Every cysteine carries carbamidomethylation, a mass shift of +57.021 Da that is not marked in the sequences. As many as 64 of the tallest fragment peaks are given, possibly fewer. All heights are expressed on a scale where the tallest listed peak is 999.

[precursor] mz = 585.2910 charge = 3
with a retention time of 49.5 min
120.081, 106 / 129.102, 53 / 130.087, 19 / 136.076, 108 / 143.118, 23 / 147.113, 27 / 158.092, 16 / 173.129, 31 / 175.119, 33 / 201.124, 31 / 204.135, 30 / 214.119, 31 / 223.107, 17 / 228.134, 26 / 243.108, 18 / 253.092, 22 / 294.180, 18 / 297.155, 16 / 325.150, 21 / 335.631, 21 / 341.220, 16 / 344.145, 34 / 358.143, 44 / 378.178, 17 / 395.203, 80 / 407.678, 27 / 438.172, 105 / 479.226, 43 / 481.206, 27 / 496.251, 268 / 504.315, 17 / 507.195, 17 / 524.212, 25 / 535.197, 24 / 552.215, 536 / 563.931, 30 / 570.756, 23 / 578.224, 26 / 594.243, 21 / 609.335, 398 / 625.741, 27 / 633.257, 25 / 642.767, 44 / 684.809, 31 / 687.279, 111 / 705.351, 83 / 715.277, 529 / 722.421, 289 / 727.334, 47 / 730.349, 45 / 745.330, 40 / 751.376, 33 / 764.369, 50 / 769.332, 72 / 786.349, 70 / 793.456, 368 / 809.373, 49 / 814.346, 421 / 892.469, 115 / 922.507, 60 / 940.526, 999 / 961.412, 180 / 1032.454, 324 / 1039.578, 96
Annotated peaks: y1 +R = 175.119, y3 +GY = 395.203, y4 +T = 496.251, y5 +L = 609.335, y6 +L = 722.421, y7 +A = 793.456, y8 +F = 940.526, b2 +HD = 253.092, b4 +GQ = 438.172, b5 +N = 552.215, b6 +Y = 715.277, b6^2+ = 358.143, b7 +V = 814.346, b7^2+ = 407.678, b8 +F = 961.412, b8^2+ = 481.206, b9 +A = 1032.454, y1-NH3 = 158.092, y3-NH3 = 378.178, y4-NH3 = 479.226, y8-H2O = 922.507, a6 = 687.279, a7 = 786.349, QN internal = 243.108, immonium F = 120.081, immonium Y = 136.076
ID: HDGQNYVFALLTGYR [99%]
Calculated monoisotopic mass: 1752.8584 Da
Bond coverage: 11 of 14
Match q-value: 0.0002
Measured neutral mass: 1752.851 Da

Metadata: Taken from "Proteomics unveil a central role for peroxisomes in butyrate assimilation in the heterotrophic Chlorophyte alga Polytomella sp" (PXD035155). Taxon: Polytomella sp. SAG 198.80. Digestion enzyme: trypsin. The instrument was Q Exactive HF.